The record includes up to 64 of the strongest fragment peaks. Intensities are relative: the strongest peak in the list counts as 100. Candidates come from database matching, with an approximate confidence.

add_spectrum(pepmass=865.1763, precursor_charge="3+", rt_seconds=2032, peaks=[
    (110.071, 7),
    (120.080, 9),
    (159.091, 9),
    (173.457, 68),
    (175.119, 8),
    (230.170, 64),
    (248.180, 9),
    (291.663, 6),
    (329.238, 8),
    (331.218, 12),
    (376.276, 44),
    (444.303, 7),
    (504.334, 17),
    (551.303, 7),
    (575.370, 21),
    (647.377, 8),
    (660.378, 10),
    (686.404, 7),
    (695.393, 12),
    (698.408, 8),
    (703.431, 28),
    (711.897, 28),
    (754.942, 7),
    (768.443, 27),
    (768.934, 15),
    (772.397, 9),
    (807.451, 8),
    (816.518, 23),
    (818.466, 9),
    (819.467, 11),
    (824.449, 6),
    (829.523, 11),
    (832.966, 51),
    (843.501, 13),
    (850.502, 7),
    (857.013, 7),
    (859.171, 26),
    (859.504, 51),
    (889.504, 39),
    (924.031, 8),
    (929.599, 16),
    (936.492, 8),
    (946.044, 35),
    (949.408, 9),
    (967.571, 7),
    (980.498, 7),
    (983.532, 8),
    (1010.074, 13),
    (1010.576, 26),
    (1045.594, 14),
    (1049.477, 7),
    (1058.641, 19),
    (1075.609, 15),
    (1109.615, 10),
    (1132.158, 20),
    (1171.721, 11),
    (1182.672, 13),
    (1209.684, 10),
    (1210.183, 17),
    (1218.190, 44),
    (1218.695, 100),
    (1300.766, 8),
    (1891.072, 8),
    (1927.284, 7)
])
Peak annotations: 376.276 y1; 504.334 y2; 575.370 y3; 703.431 y4; 816.518 y5; 929.599 y6; 1058.641 y7; 1171.721 y8; 1300.766 y9; 829.523 y10++; 967.571 y12++; 1075.609 y14++; 1132.158 y15++; 331.218 b1; 444.303 b2; 660.378 b4; 807.451 b5; 936.492 b6; 647.377 b7++; 711.897 b8++; 768.443 b9++; 832.966 b10++; 889.504 b11++; 1891.072 b12; 946.044 b12++; 1010.074 b13++; 1045.594 b14++; 1109.615 b15++; 686.404 y4-NH3; 824.449 b10-NH3++; 859.171 p-H2O+++; 859.504 p-NH3+++; 120.080 immonium F; 230.170 cleaved tag; 1010.576 b13++ M+1
Leading candidate: [TMT6plex]-TISEFEK[TMT6plex]EIELLQAQK[TMT6plex]
ID confidence: 99%
Chemical formula: C109[13C]12H200N23[15N]3O35
Theoretical neutral mass: 2592.4983 Da
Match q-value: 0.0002
Protein: Unconventional myosin-Vc (MYO5C, Q9NQX4)
Position in protein: 1070-1085
Protein's organism: Homo sapiens
Observed mass: 2592.507 Da
Residues the ladder does not order: S3-E4

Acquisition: The material is from Homo sapiens. Enzyme used for proteolysis: trypsin. Fragment spectra were generated by HCD and measured on Orbitrap Fusion.